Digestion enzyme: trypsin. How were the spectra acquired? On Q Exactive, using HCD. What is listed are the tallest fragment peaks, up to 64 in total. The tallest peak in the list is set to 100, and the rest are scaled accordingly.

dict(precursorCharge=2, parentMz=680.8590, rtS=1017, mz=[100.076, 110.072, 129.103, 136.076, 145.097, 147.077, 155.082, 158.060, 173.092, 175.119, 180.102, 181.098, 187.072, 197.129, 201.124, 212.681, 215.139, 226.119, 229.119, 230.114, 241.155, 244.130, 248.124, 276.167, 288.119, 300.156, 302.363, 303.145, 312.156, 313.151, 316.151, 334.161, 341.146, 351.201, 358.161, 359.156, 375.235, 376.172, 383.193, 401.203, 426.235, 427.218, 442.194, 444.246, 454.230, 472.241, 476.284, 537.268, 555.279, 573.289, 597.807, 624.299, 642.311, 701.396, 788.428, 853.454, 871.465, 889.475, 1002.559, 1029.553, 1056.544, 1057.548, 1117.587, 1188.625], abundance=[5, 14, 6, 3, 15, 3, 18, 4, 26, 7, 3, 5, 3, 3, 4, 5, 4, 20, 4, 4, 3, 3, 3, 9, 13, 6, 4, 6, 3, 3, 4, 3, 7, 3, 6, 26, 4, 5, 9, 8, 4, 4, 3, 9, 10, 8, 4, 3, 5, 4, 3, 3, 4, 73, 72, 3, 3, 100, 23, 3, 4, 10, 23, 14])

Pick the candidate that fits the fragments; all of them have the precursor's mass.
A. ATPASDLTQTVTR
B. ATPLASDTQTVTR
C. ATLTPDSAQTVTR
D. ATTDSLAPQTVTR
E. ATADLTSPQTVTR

E, which is ATADLTSPQTVTR. b and y ions that find a matching peak: 6 for A, 7 for B, 6 for C, 8 for D and 16 for E.

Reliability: confident, 99%
Assignments: y1+ at 175.119 | y2+ at 276.167 | y3+ at 375.235 | y4+ at 476.284 | y6+ at 701.396 | y6++ at 351.201 | y7+ at 788.428 | y8+ at 889.475 | y9+ at 1002.559 | y10+ at 1117.587 | y11+ at 1188.625 | b2+ at 173.092 | b3+ at 244.130 | b4+ at 359.156 | b5+ at 472.241 | b6+ at 573.289 | y8-H2O+ at 871.465 | b2-H2O+ at 155.082 | b3-H2O+ at 226.119 | b4-H2O+ at 341.146 | b5-H2O+ at 454.230 | b6-H2O+ at 555.279 | b7-H2O+ at 642.311 | a2+ at 145.097 | a5+ at 444.246 | int AD at 187.072 | int LT-H2O at 197.129 | int TV at 201.124 | int LT at 215.139 | int DL at 229.119 | int QT at 230.114 | int TAD at 288.119 | int ADL at 300.156 | int SPQ at 313.151 | int TADL at 401.203 | int PQTV at 426.235